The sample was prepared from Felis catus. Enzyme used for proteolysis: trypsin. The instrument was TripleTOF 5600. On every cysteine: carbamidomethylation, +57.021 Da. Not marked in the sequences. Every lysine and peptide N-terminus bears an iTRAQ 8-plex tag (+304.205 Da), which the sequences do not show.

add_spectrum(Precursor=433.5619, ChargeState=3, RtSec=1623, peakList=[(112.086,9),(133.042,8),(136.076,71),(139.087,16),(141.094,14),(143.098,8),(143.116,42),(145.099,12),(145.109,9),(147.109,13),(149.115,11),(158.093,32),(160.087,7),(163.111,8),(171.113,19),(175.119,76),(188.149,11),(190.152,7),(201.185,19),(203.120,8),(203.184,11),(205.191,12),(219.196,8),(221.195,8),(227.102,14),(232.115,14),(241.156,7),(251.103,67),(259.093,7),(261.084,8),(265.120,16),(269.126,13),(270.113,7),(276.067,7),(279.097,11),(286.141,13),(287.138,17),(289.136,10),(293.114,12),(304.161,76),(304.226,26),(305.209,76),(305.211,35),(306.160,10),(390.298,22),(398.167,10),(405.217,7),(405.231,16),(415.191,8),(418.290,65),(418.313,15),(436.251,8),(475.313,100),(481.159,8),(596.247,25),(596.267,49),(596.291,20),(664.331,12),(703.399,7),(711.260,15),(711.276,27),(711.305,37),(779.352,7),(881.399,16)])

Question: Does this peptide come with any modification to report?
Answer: No modifications to list.

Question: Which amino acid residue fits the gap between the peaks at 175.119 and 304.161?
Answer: Gap: 129.042 | Match: glutamate (E) | Residue mass: 129.043

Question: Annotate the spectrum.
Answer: b2 at 475.313; y1 at 175.119; y2 at 304.161; immonium Y at 136.076; internal-DY-28 at 251.103; y4 at 596.267; internal-GL-28 at 143.116; tag ion at 305.211; y1-17 at 158.093; a1 at 390.298; internal-GL at 171.113; y2-17 at 287.138; internal-YE-28 at 265.120; y7 at 881.399; internal-GLD at 286.141; internal-YE at 293.114; internal-DY at 279.097; immonium R-17 at 112.086; y3-18 at 415.191; internal-EE at 259.093

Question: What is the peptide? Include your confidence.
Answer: LGLDYEER [very strong, 99%]

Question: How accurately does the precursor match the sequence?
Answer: Calculated m/z: 433.5680; error: -14.0 ppm.

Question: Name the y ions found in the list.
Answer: y1, y2, y4 and y7.

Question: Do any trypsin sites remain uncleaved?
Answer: No, none.